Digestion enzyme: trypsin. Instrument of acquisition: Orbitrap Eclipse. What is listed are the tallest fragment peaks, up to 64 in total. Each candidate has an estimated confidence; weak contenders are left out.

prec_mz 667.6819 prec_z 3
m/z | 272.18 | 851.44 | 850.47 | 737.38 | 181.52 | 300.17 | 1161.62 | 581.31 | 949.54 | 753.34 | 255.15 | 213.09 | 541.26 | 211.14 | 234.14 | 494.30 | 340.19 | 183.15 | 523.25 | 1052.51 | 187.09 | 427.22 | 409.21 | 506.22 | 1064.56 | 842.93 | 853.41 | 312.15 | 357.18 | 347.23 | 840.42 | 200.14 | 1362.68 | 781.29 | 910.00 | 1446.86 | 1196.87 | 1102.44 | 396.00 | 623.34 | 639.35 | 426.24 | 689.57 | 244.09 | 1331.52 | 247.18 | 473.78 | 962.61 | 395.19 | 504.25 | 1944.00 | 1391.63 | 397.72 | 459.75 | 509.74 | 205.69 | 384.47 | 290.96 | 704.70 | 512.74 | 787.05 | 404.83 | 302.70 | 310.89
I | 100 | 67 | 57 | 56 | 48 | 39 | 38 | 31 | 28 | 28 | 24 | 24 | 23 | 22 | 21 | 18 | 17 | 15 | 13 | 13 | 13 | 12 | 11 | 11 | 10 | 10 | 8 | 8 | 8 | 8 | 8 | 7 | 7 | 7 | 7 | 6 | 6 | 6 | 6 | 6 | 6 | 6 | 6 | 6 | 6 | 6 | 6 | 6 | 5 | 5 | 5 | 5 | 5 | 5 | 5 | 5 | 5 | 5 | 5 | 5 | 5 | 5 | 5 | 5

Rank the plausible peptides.
WIPLESNPDVLNEFISK (confidence 0.99)

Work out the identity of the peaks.
272.18 (a2); 851.44 (y15++); 850.47 (y7); 737.38 (y6); 300.17 (b2); 1161.62 (y10); 581.31 (y10++); 949.54 (y8); 213.09 (PD internal); 541.26 (PLESN internal); 211.14 (IP internal); 234.14 (y2); 494.30 (y4); 340.19 (PLE internal); 183.15 (IP-CO internal); 1052.51 (b9); 427.22 (PLES internal); 1064.56 (y9); 842.93 (y15-NH3++); 312.15 (PDV internal); 357.18 (LNE internal); 347.23 (y3); 840.42 (b7); 1362.68 (y12); 623.34 (y5); 639.35 (b5); 244.09 (NE internal); 504.25 (LNEF internal)

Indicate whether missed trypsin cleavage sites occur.
No missed cleavages.